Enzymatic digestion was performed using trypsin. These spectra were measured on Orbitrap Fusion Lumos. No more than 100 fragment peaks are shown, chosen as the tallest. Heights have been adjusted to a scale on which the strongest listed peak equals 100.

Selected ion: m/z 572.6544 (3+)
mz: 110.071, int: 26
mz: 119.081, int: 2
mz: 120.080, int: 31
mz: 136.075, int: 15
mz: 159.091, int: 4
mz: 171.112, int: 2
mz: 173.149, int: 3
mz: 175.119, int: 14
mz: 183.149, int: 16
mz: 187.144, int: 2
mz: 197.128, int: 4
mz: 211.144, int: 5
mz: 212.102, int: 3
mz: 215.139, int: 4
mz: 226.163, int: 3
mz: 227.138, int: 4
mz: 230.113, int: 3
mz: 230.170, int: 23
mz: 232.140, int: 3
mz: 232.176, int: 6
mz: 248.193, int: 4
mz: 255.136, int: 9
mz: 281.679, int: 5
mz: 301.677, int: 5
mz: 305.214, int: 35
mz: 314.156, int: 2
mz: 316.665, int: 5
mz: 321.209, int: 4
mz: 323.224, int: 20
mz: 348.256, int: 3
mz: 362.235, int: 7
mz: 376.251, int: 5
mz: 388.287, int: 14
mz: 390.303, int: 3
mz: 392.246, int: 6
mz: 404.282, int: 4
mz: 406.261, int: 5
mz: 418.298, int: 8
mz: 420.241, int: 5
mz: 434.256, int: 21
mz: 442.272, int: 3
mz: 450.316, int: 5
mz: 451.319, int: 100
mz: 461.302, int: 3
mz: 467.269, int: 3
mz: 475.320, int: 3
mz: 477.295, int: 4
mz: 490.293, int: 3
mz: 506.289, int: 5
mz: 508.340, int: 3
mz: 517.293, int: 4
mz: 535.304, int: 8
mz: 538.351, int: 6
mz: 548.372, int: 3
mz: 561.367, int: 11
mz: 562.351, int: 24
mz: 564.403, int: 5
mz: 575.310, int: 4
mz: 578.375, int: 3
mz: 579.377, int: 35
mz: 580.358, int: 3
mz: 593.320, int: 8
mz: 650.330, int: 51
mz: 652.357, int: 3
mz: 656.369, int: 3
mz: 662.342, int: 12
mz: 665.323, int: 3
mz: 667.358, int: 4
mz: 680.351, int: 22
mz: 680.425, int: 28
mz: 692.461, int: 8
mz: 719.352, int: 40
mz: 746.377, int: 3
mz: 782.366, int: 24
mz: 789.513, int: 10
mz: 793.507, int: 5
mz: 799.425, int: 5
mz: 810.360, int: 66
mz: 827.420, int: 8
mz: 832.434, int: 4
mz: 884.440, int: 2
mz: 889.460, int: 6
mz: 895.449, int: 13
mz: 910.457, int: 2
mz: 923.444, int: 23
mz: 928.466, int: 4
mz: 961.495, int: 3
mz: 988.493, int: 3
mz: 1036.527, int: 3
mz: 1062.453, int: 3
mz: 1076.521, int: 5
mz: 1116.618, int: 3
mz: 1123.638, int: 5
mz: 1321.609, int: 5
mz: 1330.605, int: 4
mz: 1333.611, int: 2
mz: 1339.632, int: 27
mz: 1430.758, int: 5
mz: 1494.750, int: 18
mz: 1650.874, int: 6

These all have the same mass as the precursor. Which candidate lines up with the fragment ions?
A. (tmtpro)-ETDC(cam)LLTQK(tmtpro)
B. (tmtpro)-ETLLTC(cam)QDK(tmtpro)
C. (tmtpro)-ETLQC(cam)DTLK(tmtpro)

It's A: (tmtpro)-ETDC(cam)LLTQK(tmtpro). Matched b and y ion counts: 11 for A, 4 for B and 5 for C.

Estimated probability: 99%
Matched peaks:
y1: 451.319
b4: 810.360
b3: 650.330
y2: 579.377
intact tag: 305.214
y3: 680.425
a4: 782.366
y2-NH3: 562.351
b5: 923.444
b1: 434.256
a5: 895.449
y2-H2O: 561.367
b2: 535.304
y2-NH3++: 281.679
y4: 793.507
a1: 406.261
b2-H2O: 517.293
y1++: 226.163
b6: 1036.527